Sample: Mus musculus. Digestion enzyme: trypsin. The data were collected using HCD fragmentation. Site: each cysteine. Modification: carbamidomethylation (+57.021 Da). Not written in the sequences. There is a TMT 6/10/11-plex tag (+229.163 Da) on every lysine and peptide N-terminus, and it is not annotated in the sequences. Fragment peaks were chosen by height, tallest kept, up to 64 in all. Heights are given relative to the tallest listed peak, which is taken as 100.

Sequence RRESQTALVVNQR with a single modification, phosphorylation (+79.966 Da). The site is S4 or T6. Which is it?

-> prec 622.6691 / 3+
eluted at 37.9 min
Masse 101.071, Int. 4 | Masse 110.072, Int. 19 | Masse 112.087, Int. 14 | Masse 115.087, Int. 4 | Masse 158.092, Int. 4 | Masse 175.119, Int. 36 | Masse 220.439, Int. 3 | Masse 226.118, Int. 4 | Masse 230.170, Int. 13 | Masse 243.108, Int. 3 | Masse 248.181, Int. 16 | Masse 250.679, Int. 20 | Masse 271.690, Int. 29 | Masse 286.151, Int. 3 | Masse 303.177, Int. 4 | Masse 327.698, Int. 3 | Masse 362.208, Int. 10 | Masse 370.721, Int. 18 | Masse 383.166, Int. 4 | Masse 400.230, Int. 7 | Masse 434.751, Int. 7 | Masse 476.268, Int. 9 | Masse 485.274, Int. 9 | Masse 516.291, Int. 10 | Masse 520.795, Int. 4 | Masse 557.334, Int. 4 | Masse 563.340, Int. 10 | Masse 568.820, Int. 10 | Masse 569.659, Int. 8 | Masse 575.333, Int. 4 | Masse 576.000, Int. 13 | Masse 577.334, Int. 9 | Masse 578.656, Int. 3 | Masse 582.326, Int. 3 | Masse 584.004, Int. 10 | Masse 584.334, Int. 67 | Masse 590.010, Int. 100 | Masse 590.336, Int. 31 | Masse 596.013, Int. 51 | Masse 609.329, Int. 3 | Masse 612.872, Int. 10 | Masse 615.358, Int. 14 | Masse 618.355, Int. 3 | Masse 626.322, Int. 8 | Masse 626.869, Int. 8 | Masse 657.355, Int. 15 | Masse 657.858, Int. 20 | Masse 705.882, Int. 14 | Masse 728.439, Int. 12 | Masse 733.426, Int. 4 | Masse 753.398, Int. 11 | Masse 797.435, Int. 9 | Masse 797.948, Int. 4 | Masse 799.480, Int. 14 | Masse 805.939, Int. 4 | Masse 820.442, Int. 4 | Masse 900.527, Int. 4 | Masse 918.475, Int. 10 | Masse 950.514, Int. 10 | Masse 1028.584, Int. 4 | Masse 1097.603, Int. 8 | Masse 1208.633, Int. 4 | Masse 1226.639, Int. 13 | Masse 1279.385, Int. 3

S4 accounts for y8 at 900.527 and y9 at 1028.584, which T6 cannot do. The modification is assigned to S4: RRES(+79.97)QTALVVNQR.

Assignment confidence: secure, 99%
Marked peaks: 175.119 -> y1 | 303.177 -> y2 | 516.291 -> y4 | 615.358 -> y5 | 728.439 -> y6 | 799.480 -> y7 | 900.527 -> y8 | 1028.584 -> y9 | 271.690 -> b2^2 | 626.322 -> b8^2 | 158.092 -> y1-NH3 | 286.151 -> y2-NH3 | 1097.603 -> y10-H3PO4 | 1226.639 -> y11-H3PO4 | 327.698 -> b3-NH3^2 | 370.721 -> b4-H3PO4^2 | 434.751 -> b5-H3PO4^2 | 485.274 -> b6-H3PO4^2 | 520.795 -> b7-H3PO4^2 | 577.334 -> b8-H3PO4^2 | 626.869 -> b9-H3PO4^2 | 733.426 -> b11-H3PO4^2 | 590.010 -> precursor-H3PO4^3 | 243.108 -> int(NQ) | 101.071 -> imm Q | 112.087 -> imm R-NH3 | 230.170 -> tag ion